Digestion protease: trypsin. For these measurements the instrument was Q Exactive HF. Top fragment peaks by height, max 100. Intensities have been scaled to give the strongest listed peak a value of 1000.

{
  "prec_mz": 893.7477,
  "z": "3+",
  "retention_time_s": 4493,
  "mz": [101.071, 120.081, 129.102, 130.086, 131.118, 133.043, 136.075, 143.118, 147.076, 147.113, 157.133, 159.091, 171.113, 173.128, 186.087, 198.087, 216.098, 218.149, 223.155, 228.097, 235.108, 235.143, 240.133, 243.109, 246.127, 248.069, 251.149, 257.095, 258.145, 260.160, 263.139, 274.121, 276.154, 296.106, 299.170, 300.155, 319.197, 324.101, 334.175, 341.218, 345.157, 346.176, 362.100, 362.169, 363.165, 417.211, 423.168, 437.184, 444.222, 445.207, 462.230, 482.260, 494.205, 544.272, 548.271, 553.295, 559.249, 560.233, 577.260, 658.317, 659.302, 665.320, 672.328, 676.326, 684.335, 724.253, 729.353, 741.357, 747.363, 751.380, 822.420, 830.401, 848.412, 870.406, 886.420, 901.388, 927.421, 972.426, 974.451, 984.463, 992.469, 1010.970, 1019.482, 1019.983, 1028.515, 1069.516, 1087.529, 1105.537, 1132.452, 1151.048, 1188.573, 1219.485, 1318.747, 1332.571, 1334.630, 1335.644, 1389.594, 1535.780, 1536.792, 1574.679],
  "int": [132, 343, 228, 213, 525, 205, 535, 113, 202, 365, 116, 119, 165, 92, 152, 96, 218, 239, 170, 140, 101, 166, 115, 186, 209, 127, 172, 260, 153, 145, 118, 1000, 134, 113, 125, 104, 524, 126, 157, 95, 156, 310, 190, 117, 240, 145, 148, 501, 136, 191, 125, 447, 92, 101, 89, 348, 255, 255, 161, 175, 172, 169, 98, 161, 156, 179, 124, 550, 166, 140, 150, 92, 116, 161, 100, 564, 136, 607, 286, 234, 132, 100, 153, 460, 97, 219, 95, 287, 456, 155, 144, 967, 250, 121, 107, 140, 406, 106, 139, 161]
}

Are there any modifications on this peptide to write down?
Yes, report carbamidomethylation on C17 and carbamidomethylation on C19.

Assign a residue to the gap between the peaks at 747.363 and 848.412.
Spacing 101.049 -> threonine (T), residue mass 101.048.

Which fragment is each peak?
101.071: a1, 120.081: immonium F, 129.102: y1-18, 130.086: y1-17, 133.043: immonium C(cam), 136.075: immonium Y, 143.118: internal VA-28, 147.113: y1, 171.113: internal VA, 186.087: internal GQ, 198.087: b2-18, 216.098: b2, 218.149: y2, 235.108: internal SF, 240.133: internal GSL-18, 243.109: internal GQG, 248.069: internal SC(cam), 258.145: internal GSL, 299.170: internal LGQ, 319.197: y3, 334.175: internal SFV, 345.157: b3-18, 362.169: internal FVD, 363.165: b3, 423.168: internal GMAY, 444.222: b4-18, 445.207: b4-17, 462.230: b4, 482.260: y4, 553.295: y5, 559.249: b5-18, 560.233: b5-17, 577.260: b5, 658.317: b6-18, 659.302: b6-17, 676.326: b6, 684.335: y6, 729.353: b7-18, 741.357: y7, 747.363: b7, 830.401: b8-18, 848.412: b8, 901.388: y8, 972.426: y9, 974.451: b10-18, 992.469: b10, 1087.529: b11-18, 1132.452: y10, 1219.485: y11, 1332.571: y12, 1389.594: y13, 1574.679: y15

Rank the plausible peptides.
QSFVDVATGSLGQGLSC(cam)AC(cam)GMAYTAK
Est. probability: 0.99

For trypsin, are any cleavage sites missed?
No missed cleavages.

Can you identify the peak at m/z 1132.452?
At m/z 1132.452: y10, corresponding to the last 10 residues (CACGMAYTAK), charge 1+.

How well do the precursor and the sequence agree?
Error +2.8 ppm vs. calculated m/z 893.7452.

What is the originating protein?
transketolase (LOC116305455, A0A6P8IW28, Actinia tenebrosa), residues 116 to 141.